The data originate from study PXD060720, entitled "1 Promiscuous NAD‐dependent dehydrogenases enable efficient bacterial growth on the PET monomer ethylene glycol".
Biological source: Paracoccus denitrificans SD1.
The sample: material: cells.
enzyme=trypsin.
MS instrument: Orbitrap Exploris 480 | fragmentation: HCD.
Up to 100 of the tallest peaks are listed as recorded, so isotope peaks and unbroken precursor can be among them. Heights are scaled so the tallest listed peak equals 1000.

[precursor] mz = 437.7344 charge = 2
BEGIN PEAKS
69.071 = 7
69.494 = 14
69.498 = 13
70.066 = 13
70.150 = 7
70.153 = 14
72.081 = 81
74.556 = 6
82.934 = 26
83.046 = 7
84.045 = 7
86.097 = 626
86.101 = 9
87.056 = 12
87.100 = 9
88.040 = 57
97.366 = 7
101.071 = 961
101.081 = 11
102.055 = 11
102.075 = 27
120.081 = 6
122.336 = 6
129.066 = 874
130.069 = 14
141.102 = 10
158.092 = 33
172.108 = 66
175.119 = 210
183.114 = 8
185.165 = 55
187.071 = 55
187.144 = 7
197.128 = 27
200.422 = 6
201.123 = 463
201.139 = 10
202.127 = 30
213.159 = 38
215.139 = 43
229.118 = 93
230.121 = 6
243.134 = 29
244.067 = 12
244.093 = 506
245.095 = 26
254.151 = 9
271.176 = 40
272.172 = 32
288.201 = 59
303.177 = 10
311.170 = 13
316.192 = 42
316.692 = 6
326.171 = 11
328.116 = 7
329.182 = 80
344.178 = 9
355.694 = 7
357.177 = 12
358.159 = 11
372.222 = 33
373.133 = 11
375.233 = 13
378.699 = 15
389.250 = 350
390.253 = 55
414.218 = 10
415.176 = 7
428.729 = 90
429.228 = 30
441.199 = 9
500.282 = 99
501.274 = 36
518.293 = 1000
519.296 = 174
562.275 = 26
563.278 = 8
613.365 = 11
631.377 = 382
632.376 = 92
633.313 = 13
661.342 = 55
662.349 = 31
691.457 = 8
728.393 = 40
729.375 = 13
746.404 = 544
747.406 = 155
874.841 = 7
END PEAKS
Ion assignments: {"175.119": "y1 +R", "288.201": "y2 +L", "389.250": "y3 +T", "518.293": "y4 +E", "631.377": "y5 +I", "316.192": "y5++", "746.404": "y6 +D", "129.066": "b2 +GA", "244.093": "b3 +D", "357.177": "b4 +I", "158.092": "y1-NH3", "271.176": "y2-NH3", "372.222": "y3-NH3", "500.282": "y4-H2O", "613.365": "y5-H2O", "728.393": "y6-H2O", "729.375": "y6-NH3", "101.071": "a2", "329.182": "a4", "428.729": "precursor-H2O++", "187.071": "int(AD)", "187.144": "int(TL-CO)", "197.128": "int(TL-H2O)", "201.123": "int(DI-CO)", "215.139": "int(TL)", "229.118": "int(DI)", "243.134": "int(IE)", "358.159": "int(DIE)", "84.045": "immonium E-H2O", "86.097": "immonium L/I", "88.040": "immonium D", "102.055": "immonium E", "87.100": "immonium L/I iso1", "102.075": "a2 iso1", "130.069": "b2 iso1", "202.127": "int(DI-CO) iso1", "230.121": "int(DI) iso1", "245.095": "b3 iso1", "316.692": "y5++ iso1", "390.253": "y3 iso1", "429.228": "precursor-H2O++ iso1", "519.296": "y4 iso1", "632.376": "y5 iso1", "747.406": "y6 iso1"}
ID: GADIETLR
Reliability: firm, 99%
Chemical formula: C36H63N11O14 | Matched intensity: 90% | Bond coverage: 6 of 7 | Protein match: Small ribosomal subunit protein uS3 (rpsC, A1B033) | Taxon: Paracoccus denitrificans | Measured neutral mass: 873.454 Da